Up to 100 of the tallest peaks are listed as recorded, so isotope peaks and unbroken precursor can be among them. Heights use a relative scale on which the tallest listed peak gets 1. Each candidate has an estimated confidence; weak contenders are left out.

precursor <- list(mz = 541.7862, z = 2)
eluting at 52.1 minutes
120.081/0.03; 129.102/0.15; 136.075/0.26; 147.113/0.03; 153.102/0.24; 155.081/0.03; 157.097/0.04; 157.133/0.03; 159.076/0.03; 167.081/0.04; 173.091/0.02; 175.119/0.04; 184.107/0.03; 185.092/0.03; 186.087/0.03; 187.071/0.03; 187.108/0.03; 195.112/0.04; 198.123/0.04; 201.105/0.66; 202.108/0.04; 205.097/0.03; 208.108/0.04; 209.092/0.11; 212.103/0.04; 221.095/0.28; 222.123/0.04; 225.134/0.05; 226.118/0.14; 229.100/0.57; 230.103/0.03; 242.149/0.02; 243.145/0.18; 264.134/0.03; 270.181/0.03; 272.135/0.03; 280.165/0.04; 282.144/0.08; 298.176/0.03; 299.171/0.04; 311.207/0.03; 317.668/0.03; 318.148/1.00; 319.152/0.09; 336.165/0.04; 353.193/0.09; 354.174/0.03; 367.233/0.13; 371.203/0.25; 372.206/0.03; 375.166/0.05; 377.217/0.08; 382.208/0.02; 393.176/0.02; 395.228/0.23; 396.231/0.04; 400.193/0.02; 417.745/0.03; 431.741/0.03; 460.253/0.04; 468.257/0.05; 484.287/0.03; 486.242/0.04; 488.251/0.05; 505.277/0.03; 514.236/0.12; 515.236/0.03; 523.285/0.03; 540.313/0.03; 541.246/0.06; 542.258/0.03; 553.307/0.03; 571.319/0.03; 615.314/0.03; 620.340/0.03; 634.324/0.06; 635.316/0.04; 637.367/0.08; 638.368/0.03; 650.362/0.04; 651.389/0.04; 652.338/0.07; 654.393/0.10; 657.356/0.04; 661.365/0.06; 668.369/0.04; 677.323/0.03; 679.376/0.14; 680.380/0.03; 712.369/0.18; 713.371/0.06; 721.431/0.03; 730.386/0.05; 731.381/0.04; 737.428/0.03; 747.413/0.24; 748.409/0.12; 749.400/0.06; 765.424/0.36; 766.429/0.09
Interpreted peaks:
  221.095 y2
  225.134 b2-H2O
  226.118 b2-NH3
  243.145 b2
  264.134 int PPS-H2O
  280.165 int PSI-H2O
  282.144 int PPS
  298.176 int PSI
  317.668 b6-H2O^2
  318.148 y3
  319.152 y3 iso1
  353.193 b3-H2O
  354.174 b3-NH3
  371.203 b3
  372.206 b3 iso1
  395.228 int PPSI
  396.231 int PPSI iso1
  431.741 b8^2
  468.257 b4
  615.314 y6
  634.324 b6-H2O
  635.316 b6-NH3
  652.338 b6
  712.369 y7
  713.371 y7 iso1
  737.428 a7
  747.413 b7-H2O
  765.424 b7
  766.429 b7 iso1
Ranked matches:
- NKQPPSIPMA (prob. 99%)
Formula: C47H79N13O14S; Theoretical neutral mass: 1081.5590 Da; Intensity explained: 45%; Backbone bonds with an ion: 6 of 9; Stretches of unproven order: N1-K2, P5-S6, M9-A10

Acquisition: This sample is of Marchantia polymorpha origin. Proteins were proteolysed with trypsin. Spectra were acquired by HCD fragmentation; the instrument was Orbitrap Exploris 480.